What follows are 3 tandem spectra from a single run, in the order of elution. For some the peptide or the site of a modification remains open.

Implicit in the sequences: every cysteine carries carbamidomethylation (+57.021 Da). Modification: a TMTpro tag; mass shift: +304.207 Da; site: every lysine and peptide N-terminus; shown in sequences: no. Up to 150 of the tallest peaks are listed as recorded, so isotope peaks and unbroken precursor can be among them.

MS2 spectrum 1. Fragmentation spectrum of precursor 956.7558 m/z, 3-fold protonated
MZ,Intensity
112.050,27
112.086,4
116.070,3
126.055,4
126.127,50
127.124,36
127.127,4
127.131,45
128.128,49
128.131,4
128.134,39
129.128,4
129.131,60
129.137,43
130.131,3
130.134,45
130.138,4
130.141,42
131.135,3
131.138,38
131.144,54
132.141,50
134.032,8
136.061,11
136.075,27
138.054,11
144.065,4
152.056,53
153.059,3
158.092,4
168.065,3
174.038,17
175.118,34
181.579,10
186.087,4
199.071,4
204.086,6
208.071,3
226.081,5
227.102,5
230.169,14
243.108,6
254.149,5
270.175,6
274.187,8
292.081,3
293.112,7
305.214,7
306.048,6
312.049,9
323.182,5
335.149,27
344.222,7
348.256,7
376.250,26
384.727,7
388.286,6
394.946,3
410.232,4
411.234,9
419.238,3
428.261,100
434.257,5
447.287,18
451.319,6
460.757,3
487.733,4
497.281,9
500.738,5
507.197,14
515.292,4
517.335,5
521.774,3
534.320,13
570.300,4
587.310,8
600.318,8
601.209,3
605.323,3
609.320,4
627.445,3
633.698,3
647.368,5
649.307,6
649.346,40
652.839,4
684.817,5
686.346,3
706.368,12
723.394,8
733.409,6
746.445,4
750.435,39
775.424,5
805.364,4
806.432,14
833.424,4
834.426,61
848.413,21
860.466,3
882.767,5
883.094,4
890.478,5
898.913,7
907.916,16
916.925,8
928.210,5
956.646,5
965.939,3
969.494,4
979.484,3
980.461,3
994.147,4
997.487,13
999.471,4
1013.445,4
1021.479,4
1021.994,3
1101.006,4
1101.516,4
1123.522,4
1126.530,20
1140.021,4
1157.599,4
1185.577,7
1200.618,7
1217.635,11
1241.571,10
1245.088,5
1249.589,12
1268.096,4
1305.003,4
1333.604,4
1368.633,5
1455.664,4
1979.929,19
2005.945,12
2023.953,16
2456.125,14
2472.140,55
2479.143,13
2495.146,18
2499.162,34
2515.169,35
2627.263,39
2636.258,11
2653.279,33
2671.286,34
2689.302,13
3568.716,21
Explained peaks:
y1 +R	175.118
y2 +V	274.187
y4 +PG	428.261
y7 +PRS(+79.97)	848.413
b1 +A	376.250
b2 +A	447.287
b3 +S	534.320
b4 +D	649.346
b5 +G	706.368
b6 +Q	834.426
b7 +Y	997.487
b8 +E	1126.530
b10 +NQ	1368.633
b11 +S	1455.664
y1-NH3	158.092
y4-NH3	411.234
y5-H3PO4	497.281
y7-H3PO4	750.435
b7-H2O	979.484
b7-NH3	980.461
a1	348.256
a6	806.432
a7	969.494
int. PGV	254.149
imm. R-NH3	112.086
imm. Y	136.075
whole tag	305.214
reporter	126.127
reporter	127.124
reporter	127.127
reporter	127.131
reporter	128.128
reporter	128.131
reporter	128.134
reporter	129.128
reporter	129.131
reporter	129.137
reporter	130.131
reporter	130.134
reporter	130.138
reporter	130.141
reporter	131.135
reporter	131.138
reporter	131.144
reporter	132.141
Top hit: AASDGQYENQSPEATS(+79.97)PRS(+79.97)PGVR
Assignment confidence: very likely, 95%
Formula: C106[13C]7H181N33[15N]2O48P2
Organism: Mus musculus
Residues the ladder does not order: N9-Q10, P12-S16, P17-S19, P20-G21

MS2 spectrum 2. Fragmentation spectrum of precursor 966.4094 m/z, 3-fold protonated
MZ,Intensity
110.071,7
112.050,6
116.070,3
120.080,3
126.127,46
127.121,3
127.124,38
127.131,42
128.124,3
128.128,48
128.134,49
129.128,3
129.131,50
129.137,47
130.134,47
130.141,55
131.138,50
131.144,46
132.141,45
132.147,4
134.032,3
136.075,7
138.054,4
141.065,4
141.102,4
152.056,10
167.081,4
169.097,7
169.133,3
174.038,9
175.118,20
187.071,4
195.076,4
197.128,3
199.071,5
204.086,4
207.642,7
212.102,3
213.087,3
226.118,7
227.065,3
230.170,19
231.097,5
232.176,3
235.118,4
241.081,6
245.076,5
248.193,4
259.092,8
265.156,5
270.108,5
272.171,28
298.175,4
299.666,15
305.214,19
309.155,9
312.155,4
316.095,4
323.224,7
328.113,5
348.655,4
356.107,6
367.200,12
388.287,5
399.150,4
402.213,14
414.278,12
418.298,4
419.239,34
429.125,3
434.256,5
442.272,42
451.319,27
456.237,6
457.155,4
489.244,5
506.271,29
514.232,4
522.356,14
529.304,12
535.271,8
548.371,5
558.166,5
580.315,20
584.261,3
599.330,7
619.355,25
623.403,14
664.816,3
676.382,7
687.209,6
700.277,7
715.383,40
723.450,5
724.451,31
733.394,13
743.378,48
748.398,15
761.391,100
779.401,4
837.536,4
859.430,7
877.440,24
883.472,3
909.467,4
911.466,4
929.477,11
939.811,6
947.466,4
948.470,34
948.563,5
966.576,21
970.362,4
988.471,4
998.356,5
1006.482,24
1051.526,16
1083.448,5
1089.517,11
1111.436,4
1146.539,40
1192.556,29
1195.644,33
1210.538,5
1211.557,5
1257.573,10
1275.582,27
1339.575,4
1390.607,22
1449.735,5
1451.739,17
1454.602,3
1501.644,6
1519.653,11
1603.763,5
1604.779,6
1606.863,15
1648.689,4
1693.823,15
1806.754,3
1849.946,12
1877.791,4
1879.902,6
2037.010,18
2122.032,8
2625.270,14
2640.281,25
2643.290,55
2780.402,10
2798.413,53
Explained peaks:
y1 +R	175.118
y3 +PF	419.239
y4 +S	506.271
y5 +L	619.355
y6 +E	748.398
y7 +E	877.440
y8 +E	1006.482
y10 +GM(+15.99)	1210.538
y11 +E	1339.575
y12 +D	1454.602
b1 +H	442.272
b2 +S	529.304
b2++	265.156
b3++ +S(+79.97)	348.655
b6++ +YPA	514.232
y3-NH3	402.213
y4-NH3	489.244
y7-H2O	859.430
y8-H2O	988.471
y9-CH4SO	1089.517
y10-CH4SO	1146.539
y11-CH4SO	1275.582
y12-CH4SO	1390.607
y13-CH4SO	1519.653
y14-CH4SO	1648.689
y16-CH4SO	1806.754
y17-CH4SO	1877.791
b3-H3PO4++	299.666
b4-H3PO4	761.391
b6-H3PO4	929.477
b8-H2O++	584.261
a1	414.278
int. PAG	226.118
int. LSP	298.175
imm. H	110.071
imm. F	120.080
imm. Y	136.075
whole tag	305.214
reporter	126.127
reporter	127.121
reporter	127.124
reporter	127.131
reporter	128.124
reporter	128.128
reporter	128.134
reporter	129.128
reporter	129.131
reporter	129.137
reporter	130.134
reporter	130.141
reporter	131.138
reporter	131.144
reporter	132.141
reporter	132.147
Top hit: HSS(+79.97)YPAGTEEDEGM(+15.99)EEELSPFR
Assignment confidence: likely, 75%
Close rivals: HSSYPAGT(+79.97)EEDEGM(+15.99)EEELSPFR (long shot, 20%)
Organism: Mus musculus

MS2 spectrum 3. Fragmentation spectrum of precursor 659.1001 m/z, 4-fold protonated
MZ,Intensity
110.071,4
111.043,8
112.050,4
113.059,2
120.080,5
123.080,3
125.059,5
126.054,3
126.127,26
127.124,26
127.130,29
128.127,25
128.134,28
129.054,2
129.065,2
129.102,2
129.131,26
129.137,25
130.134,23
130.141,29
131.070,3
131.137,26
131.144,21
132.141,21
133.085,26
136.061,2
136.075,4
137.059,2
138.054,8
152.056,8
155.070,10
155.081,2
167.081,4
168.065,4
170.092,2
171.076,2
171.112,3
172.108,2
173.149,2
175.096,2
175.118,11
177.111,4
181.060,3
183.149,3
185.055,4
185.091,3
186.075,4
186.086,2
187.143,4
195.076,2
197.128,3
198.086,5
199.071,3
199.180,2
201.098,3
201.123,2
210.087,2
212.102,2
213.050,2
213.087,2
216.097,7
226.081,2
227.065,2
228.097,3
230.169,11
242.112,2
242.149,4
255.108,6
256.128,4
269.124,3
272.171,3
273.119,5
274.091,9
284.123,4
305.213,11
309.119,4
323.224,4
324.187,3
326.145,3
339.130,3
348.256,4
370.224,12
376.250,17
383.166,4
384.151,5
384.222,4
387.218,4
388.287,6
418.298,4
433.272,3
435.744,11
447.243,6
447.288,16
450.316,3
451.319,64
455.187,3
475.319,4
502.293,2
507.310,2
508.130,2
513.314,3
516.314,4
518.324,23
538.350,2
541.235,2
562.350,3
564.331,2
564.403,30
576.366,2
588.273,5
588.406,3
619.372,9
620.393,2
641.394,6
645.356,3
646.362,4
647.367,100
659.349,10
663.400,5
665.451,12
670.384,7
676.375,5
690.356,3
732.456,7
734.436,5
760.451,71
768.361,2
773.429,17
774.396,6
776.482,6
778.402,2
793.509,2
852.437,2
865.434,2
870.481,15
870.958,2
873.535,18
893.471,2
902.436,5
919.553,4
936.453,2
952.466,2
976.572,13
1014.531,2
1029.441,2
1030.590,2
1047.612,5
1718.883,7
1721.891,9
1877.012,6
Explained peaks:
y1 +K	451.319
y2 +L	564.403
y3 +T	665.451
y4 +Q	793.509
b1 +A	376.250
b2 +A	447.288
b3 +A	518.324
b4 +E	647.367
b5 +L	760.451
b6 +L	873.535
y4-NH3	776.482
y6-H3PO4	919.553
y7-H3PO4	976.572
y8-H3PO4	1047.612
a1	348.256
a4	619.372
a5	732.456
int. AG	129.065
int. QG	186.086
int. QS-H2O	198.086
int. QS	216.097
int. LQ	242.149
int. SQG-H2O	255.108
int. SQG	273.119
whole tag	305.213
reporter	126.127
reporter	127.124
reporter	127.130
reporter	128.127
reporter	128.134
reporter	129.131
reporter	129.137
reporter	130.134
reporter	130.141
reporter	131.137
reporter	131.144
reporter	132.141
Top hit: AAAELLQSQGSQAGGS(+79.97)QTLK
Assignment confidence: near certain, 98%
Formula: C96[13C]14H188N27[15N]4O40P
Organism: Mus musculus
Residues the ladder does not order: Q7-S16

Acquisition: The biological source of the sample is Mus musculus. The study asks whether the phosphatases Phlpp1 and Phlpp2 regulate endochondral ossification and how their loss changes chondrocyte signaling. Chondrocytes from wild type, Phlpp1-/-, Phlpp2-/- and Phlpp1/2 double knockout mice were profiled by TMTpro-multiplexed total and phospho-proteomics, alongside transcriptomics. Conditions of this sample: material: chondrocytes; extract: phosphopeptide enriched (Fe-NTA); fraction: 01. Digest: trypsin. The peptides were measured on Orbitrap Fusion Lumos.